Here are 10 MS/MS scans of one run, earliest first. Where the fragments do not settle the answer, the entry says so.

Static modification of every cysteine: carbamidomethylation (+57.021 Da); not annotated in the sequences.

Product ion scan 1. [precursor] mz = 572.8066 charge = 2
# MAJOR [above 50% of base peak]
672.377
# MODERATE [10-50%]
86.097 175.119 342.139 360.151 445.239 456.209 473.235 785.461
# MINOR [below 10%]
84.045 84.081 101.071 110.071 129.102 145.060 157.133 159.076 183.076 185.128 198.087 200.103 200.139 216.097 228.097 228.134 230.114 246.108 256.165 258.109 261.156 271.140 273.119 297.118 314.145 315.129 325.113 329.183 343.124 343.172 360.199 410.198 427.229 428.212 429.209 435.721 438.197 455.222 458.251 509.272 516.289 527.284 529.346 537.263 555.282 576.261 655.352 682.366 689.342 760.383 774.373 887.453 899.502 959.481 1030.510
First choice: SGTNIVGGVNAR
Confidence: 99%
Annotation: 175.119 is y1, 360.199 is y3, 516.289 is y5, 672.377 is y7, 785.461 is y8, 899.502 is y9, 145.060 is b2, 246.108 is b3, 360.151 is b4, 473.235 is b5, 343.172 is y3-NH3, 655.352 is y7-NH3, 228.097 is b3-H2O, 342.139 is b4-H2O, 343.124 is b4-NH3, 455.222 is b5-H2O, 456.209 is b5-NH3, 555.282 is b6-NH3, 445.239 is a5, 159.076 is internal GT, 198.087 is internal TN-H2O, 200.139 is internal NI-CO, 216.097 is internal TN, 228.134 is internal NI, 271.140 is internal GVN, 273.119 is internal GTN, 329.183 is internal TNI, 86.097 is imm(L/I)

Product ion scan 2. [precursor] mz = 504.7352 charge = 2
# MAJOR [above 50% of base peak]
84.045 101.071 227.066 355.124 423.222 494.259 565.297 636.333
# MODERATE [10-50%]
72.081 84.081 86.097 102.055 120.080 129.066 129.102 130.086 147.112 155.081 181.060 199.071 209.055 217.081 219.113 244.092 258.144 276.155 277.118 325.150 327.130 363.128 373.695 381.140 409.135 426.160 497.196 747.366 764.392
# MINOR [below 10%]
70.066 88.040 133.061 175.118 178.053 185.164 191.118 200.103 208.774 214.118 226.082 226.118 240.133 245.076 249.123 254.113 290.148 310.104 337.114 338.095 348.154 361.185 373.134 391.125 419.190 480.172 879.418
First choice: EDQAAAFEK
Confidence: 99%
Annotation: 147.112 is y1, 276.155 is y2, 423.222 is y3, 494.259 is y4, 565.297 is y5, 636.333 is y6, 764.392 is y7, 879.418 is y8, 245.076 is b2, 373.134 is b3, 129.102 is y1-H2O, 130.086 is y1-NH3, 258.144 is y2-H2O, 747.366 is y7-NH3, 373.695 is y7-H2O^2, 227.066 is b2-H2O, 355.124 is b3-H2O, 426.160 is b4-H2O, 497.196 is b5-H2O, 102.055 is a1, 217.081 is a2, 191.118 is internal AF-CO, 200.103 is internal QA, 214.118 is internal AAA, 219.113 is internal AF, 244.092 is internal DQ, 249.123 is internal FE-CO, 277.118 is internal FE, 290.148 is internal AAF, 348.154 is internal AFE, 361.185 is internal AAAF, 419.190 is internal AAFE, 84.045 is imm(E-H2O), 84.081 is imm(K-NH3), 88.040 is imm(D), 101.071 is imm(Q), 120.080 is imm(F)

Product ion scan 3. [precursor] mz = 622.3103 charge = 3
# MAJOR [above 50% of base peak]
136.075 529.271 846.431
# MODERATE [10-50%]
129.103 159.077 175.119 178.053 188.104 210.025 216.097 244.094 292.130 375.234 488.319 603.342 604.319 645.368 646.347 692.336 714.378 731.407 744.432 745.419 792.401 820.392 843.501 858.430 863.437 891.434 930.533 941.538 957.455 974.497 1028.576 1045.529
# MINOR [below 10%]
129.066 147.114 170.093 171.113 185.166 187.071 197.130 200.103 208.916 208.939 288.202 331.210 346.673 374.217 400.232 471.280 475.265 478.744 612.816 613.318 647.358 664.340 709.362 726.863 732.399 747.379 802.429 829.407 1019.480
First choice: RAATEYQAQDQDLSLR
Confidence: 99%
Annotation: 175.119 is y1, 288.202 is y2, 375.234 is y3, 488.319 is y4, 603.342 is y5, 731.407 is y6, 846.431 is y7, 974.497 is y8, 1045.529 is y9, 400.232 is b4, 529.271 is b5, 692.336 is b6, 346.673 is b6^2, 820.392 is b7, 891.434 is b8, 1019.480 is b9, 714.378 is y6-NH3, 829.407 is y7-NH3, 957.455 is y8-NH3, 478.744 is y8-H2O^2, 664.340 is a6, 792.401 is a7, 863.437 is a8, 200.103 is internal QA, 292.130 is internal YQ, 136.075 is imm(Y)
Likely interfering peptide: GEGASVVAVTAAGR (2+), giving 187.071 is b2, 244.094 is b3, 374.217 is y4, 475.265 is y5, 645.368 is y7, 744.432 is y8, 843.501 is y9, 930.533 is y10

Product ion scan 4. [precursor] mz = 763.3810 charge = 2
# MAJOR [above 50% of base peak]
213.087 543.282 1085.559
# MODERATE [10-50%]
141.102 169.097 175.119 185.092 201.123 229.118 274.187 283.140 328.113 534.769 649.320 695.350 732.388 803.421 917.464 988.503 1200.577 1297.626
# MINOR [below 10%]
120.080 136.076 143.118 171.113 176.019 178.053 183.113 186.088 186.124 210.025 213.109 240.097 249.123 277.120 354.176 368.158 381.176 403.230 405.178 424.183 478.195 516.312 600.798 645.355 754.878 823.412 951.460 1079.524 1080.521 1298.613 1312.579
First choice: IDPDPANASEIEVR
Confidence: 99%
Annotation: 175.119 is y1, 274.187 is y2, 403.230 is y3, 516.312 is y4, 645.355 is y5, 732.388 is y6, 803.421 is y7, 917.464 is y8, 988.503 is y9, 1085.559 is y10, 543.282 is y10^2, 1200.577 is y11, 600.798 is y11^2, 1297.626 is y12, 649.320 is y12^2, 229.118 is b2, 534.769 is y10-NH3^2, 201.123 is a2, 141.102 is internal PA-CO, 169.097 is internal PA, 185.092 is internal DP-CO, 186.088 is internal AN, 213.087 is internal DP, 283.140 is internal PAN, 328.113 is internal DPD, 354.176 is internal PANA, 381.176 is internal PDPA

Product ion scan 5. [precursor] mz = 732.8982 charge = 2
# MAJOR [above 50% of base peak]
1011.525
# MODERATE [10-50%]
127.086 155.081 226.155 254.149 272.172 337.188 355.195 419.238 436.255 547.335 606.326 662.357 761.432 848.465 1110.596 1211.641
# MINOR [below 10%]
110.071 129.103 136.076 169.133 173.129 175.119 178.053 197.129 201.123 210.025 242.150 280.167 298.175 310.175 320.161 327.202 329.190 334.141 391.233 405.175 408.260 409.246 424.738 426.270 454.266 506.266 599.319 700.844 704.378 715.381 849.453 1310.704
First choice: GPVTVYSVDKFPR
Confidence: 99%
Annotation: 175.119 is y1, 272.172 is y2, 419.238 is y3, 547.335 is y4, 662.357 is y5, 761.432 is y6, 848.465 is y7, 424.738 is y7^2, 1011.525 is y8, 506.266 is y8^2, 1110.596 is y9, 1211.641 is y10, 606.326 is y10^2, 1310.704 is y11, 704.378 is y12^2, 155.081 is b2, 254.149 is b3, 355.195 is b4, 454.266 is b5, 337.188 is b4-H2O, 436.255 is b5-H2O, 599.319 is b6-H2O, 127.086 is a2, 226.155 is a3, 327.202 is a4, 426.270 is a5, 169.133 is internal PV-CO, 173.129 is internal VT-CO, 197.129 is internal PV, 201.123 is internal VT, 280.167 is internal PVT-H2O, 298.175 is internal PVT, 136.076 is imm(Y)

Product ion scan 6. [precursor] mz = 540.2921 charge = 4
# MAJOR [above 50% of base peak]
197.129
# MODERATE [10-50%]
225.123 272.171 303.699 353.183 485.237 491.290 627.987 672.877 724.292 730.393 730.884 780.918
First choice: ELQNLTDTYVHKVDELIK
Confidence: 90%
Annotation: 491.290 is y8^2, 672.877 is y11^2, 730.393 is y12^2, 780.918 is y13^2, 485.237 is b4, 225.123 is b2-H2O, 353.183 is b3-H2O

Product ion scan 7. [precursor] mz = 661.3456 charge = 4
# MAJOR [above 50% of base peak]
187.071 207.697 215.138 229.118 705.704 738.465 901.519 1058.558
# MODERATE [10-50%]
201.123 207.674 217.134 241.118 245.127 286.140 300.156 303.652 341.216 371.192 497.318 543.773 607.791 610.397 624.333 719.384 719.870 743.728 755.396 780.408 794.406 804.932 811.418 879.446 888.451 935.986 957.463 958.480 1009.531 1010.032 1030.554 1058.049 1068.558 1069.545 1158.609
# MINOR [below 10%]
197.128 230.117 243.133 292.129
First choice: DAVELPFLHADLYQEYQLRPPK
Confidence: 99%
Annotation: 341.216 is y3, 497.318 is y4, 610.397 is y5, 738.465 is y6, 901.519 is y7, 1030.554 is y8, 1158.609 is y9, 879.446 is y14^2, 935.986 is y15^2, 624.333 is y15^3, 1009.531 is y16^2, 1058.049 is y17^2, 705.704 is y17^3, 187.071 is b2, 286.140 is b3, 201.123 is internal VE-CO, 215.138 is internal EL-CO, 217.134 is internal PF-CO, 229.118 is internal VE, 243.133 is internal EL, 245.127 is internal PF, 292.129 is internal YQ, 300.156 is internal AVE, 1010.032 is y16^2 iso1, 1058.558 is y17^2 iso1

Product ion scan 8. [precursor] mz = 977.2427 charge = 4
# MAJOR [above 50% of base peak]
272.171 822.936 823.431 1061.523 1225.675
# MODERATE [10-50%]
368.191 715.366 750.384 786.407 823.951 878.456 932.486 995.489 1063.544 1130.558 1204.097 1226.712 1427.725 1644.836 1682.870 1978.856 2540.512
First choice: TANPHNLALEPAAQAFAEATDQPPYLFQLAPEEGRK
Confidence: 60%
Competing matches: something else, 40%
Annotation: 715.366 is y6, 786.407 is y7, 822.936 is y14^2, 1130.558 is y20^2, 1204.097 is y21^2, 932.486 is b9, 1061.523 is b10, 750.384 is b15^2, 1644.836 is b31^2, 878.456 is y15-NH3^2, 368.191 is internal PAAQ, 823.431 is y14^2 iso1

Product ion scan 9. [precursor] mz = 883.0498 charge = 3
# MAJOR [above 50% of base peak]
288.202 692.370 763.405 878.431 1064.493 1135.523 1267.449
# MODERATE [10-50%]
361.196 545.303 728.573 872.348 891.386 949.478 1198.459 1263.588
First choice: NGYADHDYFDSVQADADAFAADLR
Confidence: 90%
Annotation: 288.202 is y2, 545.303 is y5, 692.370 is y6, 763.405 is y7, 878.431 is y8, 949.478 is y9, 1064.493 is y10, 1135.523 is y11, 1263.588 is y12, 1267.449 is b11-H2O

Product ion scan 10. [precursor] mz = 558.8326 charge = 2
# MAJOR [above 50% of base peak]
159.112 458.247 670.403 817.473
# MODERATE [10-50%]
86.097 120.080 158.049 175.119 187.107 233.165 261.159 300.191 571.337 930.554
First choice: SVLFVIPWR
Confidence: 99%
Annotation: 175.119 is y1, 458.247 is y3, 571.337 is y4, 670.403 is y5, 817.473 is y6, 930.554 is y7, 187.107 is b2, 300.191 is b3, 159.112 is a2, 233.165 is internal LF-CO, 261.159 is internal LF, 86.097 is imm(L/I), 120.080 is imm(F)

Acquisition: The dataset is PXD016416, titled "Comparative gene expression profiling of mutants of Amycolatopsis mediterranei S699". Sample origin: Amycolatopsis mediterranei S699. Proteome profiling compares wild type Amycolatopsis mediterranei S699 with the mutant DCO#34, which produces 24-desmethylrifamycin B, at 42 h and 96 h of growth to study how rifamycin and its analog are made. A strain that does not produce the analog serves as negative control. Recorded for this sample: material: cells. Cleaved with trypsin. Instrument used: Q Exactive.